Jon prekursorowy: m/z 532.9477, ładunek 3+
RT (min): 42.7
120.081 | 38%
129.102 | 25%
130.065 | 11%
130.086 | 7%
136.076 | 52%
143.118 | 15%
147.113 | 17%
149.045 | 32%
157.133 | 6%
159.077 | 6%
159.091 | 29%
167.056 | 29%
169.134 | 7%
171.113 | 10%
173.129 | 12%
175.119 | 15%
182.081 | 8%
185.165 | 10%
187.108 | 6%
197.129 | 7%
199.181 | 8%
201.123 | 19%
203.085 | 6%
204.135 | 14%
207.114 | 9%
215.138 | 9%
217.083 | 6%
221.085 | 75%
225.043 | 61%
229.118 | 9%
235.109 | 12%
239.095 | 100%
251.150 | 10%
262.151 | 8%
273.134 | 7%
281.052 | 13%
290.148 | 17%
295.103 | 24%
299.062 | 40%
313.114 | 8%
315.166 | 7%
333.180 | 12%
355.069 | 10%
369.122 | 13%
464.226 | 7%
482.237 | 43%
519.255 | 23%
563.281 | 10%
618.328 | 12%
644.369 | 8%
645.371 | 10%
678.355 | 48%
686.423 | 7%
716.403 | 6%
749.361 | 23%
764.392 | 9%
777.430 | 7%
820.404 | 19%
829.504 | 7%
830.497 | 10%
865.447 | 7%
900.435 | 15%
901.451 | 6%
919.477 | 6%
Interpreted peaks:
147.113,y1
204.135,y2
333.180,y3
519.255,y4
618.328,y5
749.361,y6
820.404,y7
919.477,y8
251.150,b2
482.237,b5
290.148,b6^2
678.355,b7
777.430,b8
129.102,y1-H2O
130.086,y1-NH3
187.108,y2-NH3
315.166,y3-H2O
901.451,y8-H2O
464.226,b5-H2O
159.091,imm(W)
Match: HISSGPVVAMVWEGK - 99%
Modifications: none
Theoretical neutral mass: 1595.8130 Da
Error: +5.2 ppm
Share of listed intensity explained: 30%

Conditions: Experimental condition: organism: Turritopsis sp; material: early stolon; treatment: mechanical injury. The enzyme used for digestion was trypsin. MS instrument: LTQ Orbitrap | fragmentation: HCD.